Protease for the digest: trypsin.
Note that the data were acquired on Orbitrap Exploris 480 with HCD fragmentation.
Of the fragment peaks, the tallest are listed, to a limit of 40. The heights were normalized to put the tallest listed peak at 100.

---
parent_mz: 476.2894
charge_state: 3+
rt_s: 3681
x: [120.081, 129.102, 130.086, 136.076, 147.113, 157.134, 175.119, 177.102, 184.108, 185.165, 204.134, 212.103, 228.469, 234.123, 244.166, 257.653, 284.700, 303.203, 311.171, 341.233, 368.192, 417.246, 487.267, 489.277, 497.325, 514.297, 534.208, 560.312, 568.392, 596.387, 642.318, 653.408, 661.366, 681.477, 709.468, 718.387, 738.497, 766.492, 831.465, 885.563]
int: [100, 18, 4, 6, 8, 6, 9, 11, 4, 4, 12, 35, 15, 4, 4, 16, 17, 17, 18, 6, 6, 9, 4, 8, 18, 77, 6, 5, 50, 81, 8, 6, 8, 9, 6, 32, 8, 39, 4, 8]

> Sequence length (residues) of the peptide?
It has 14 residues.

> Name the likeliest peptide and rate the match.
AIRVGVIGFPNVGK, probability 99%

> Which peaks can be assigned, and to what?
| m/z | ion |
|---|---|
| 120.081 | imm F |
| 596.387 | b6 |
| 514.297 | y5 |
| 568.392 | a6 |
| 766.492 | b8 |
| 212.103 | internal PN |
| 718.387 | y7 |
| 311.171 | internal PNV |
| 129.102 | y1-H2O |
| 303.203 | y3 |
| 257.653 | y5^2 |
| 204.134 | y2 |
| 417.246 | y4 |
| 681.477 | a7 |
| 738.497 | a8 |
| 147.113 | y1 |
| 661.366 | y6 |
| 341.233 | b3 |
| 709.468 | b7 |
| 368.192 | internal PNVG |
| 157.134 | a2 |
| 130.086 | y1-NH3 |
| 184.108 | internal PN-CO |
| 831.465 | y8 |

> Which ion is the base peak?
Peak at m/z 120.081, assigned imm F: the immonium ion of phenylalanine.

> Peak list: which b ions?
b3, b6, b7 and b8.

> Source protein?
Guanine nucleotide-binding protein-like 3 (GNL3, Q9BVP2), residues 254 to 267.

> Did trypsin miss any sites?
Missed cleavage count: 1; located after R3.